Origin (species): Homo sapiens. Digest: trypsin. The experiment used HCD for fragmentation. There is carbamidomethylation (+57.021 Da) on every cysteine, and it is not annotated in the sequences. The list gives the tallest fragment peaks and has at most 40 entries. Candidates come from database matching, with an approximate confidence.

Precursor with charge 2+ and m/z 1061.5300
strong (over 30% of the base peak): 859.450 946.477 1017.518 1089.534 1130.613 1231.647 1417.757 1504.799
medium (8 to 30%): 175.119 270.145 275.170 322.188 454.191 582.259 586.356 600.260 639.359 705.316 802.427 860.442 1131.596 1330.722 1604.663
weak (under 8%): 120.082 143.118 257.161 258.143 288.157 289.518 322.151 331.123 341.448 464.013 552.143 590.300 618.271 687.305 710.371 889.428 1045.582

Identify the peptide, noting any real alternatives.
- SSLSDQSSVTLASGYFAVFR [0.99]

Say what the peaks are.
ion	m/z
immonium F	120.082
y1	175.119
b3-H2O	270.145
b3	288.157
y2	322.188
SDQ internal	331.123
b6-H2O	600.260
b6	618.271
y5	639.359
b7-H2O	687.305
b7	705.316
y6	802.427
y7	859.450
y8	946.477
y9	1017.518
y10	1130.613
y11	1231.647
y12	1330.722
y13	1417.757
y14	1504.799

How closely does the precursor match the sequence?
Calculated m/z: 1061.5262; error: +3.6 ppm.